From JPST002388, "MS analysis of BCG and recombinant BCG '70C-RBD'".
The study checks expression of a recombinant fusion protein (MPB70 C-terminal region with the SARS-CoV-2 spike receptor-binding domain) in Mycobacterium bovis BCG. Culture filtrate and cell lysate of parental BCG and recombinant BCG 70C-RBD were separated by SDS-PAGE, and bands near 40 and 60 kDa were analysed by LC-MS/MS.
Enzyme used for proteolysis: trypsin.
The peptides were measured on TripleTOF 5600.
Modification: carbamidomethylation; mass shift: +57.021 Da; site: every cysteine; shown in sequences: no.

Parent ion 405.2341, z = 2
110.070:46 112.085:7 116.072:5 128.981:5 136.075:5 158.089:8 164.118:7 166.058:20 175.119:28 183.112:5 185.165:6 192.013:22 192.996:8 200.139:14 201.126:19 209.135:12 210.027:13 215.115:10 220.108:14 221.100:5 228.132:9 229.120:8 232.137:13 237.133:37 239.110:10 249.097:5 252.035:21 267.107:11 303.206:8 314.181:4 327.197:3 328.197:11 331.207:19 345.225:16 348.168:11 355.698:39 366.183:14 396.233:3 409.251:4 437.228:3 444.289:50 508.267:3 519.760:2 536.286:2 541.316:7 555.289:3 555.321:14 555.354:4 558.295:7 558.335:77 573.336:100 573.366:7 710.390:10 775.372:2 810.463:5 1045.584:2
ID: VHEVLGR (confidence 99%)
Modified residues: none
Formula: C35H60N12O10
Calculated mass: 808.4555 Da
Precursor error: -2.3 ppm
Matched intensity: 56%
Bond coverage: 6 of 6
Precursor neutral mass: 808.454 Da
Peaks accounted for: 110.070 (imm(H)), 112.085 (imm(R-NH3)), 158.089 (y1-NH3), 175.119 (y1), 209.135 (a2), 215.115 (y2-NH3), 232.137 (y2), 237.133 (b2), 239.110 (internal HE-CO), 249.097 (internal HE-H2O), 267.107 (internal HE), 328.197 (y3-NH3), 345.225 (y3), 348.168 (b3-H2O), 355.698 (y6(2+)), 366.183 (b3), 396.233 (precursor-H2O(2+)), 444.289 (y4), 555.321 (y5-H2O), 573.336 (y5), 710.390 (y6)